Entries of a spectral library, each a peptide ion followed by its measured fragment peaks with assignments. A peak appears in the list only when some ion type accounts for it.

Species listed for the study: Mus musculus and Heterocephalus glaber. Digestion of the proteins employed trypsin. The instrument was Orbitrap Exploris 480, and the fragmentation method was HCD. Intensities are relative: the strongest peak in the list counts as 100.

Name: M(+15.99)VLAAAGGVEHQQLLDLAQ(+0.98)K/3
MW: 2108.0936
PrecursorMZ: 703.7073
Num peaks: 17
129.102 26 y1-H2O+
130.086 17 y1-NH3+
147.113 39 y1+
214.119 67 internal-AAA
219.117 100 a2+
247.111 47 b2+
347.194 18 y3+
360.196 43 b3+
460.277 22 y4+
575.302 17 y5+
768.911 19 y14++
804.428 26 y15++
839.942 24 y16++
851.463 38 b10-CH4SO+
875.464 38 y17++
917.476 16 b18++
932.003 33 y18++
Estimated confidence: 0.98

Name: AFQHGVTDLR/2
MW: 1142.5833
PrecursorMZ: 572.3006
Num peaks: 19
110.071 17 immonium H
120.081 13 immonium F
175.119 25 y1+
191.119 18 a2+
219.114 9 b2+
288.204 100 y2+
347.174 7 b3+
399.218 27 y7++
454.240 14 y8-H2O++
454.738 17 y8-NH3++
504.281 9 y4+
536.789 6 y9++
541.252 9 b5+
640.327 7 b6+
660.368 72 y6+
797.427 56 y7+
856.404 14 b8+
908.466 9 y8-NH3+
925.491 13 y8+
Estimated confidence: 0.99

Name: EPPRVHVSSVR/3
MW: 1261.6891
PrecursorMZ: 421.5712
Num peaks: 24
110.071 53 immonium H
175.119 26 y1+
199.109 8 a2+
209.093 11 b2-H2O+
209.139 6 internal-VH-CO
231.627 8 b4-H2O++
237.134 7 internal-VH
342.695 6 y6++
349.691 22 b6-H2O++
361.222 12 y3+
378.559 15 y10+++
415.568 44 parent-H2O+++
448.252 100 y4+
461.763 7 y8-NH3++
462.247 16 b4-H2O+
470.282 6 y8++
510.294 19 y9-NH3++
518.804 97 y9++
547.321 62 y5+
561.315 41 b5-H2O+
567.332 13 y10++
684.385 10 y6+
698.372 34 b6-H2O+
783.453 7 y7+
Estimated confidence: 0.99